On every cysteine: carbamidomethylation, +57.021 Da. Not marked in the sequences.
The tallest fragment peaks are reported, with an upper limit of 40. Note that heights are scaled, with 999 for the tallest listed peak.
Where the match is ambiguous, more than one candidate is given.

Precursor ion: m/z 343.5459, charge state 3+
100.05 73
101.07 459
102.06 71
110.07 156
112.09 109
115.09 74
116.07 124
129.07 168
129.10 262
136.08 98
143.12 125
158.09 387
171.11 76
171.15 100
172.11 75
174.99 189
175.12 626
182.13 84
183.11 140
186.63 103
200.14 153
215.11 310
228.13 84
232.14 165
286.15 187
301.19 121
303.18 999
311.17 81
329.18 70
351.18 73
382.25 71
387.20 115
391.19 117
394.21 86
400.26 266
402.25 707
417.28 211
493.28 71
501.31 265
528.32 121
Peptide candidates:
1) KATVQVVAGR - 99%
PTMs: none
Calculated monoisotopic mass: 1027.6138 Da
Error: +2.0 ppm
Explained intensity: 74%
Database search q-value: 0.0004
Neutral mass: 1027.616 Da
Annotation: immonium Q 101.07, immonium R-NH3 112.09, internal AG 129.07, internal VA-CO 143.12, y1-NH3 158.09, internal VA 171.11, y1 175.12, b2-H2O 182.13, b2-NH3 183.11, b2 200.14, y2-NH3 215.11, internal VQ 228.13, y2 232.14, y3-NH3 286.15, b3 301.19, y3 303.18, internal TVQ-H2O 311.17, internal TVQ 329.18, b4-H2O 382.25, b4 400.26, y4 402.25, y5 501.31, b5 528.32

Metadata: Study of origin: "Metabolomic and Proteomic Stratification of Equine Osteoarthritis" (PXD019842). The sample under study is from Equus caballus. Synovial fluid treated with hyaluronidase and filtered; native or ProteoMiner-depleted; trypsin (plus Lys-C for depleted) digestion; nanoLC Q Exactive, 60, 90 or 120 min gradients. Conditions of this sample: material: synovial fluid; extract: native (no depletion). Protease used: trypsin. Which instrument? Q Exactive.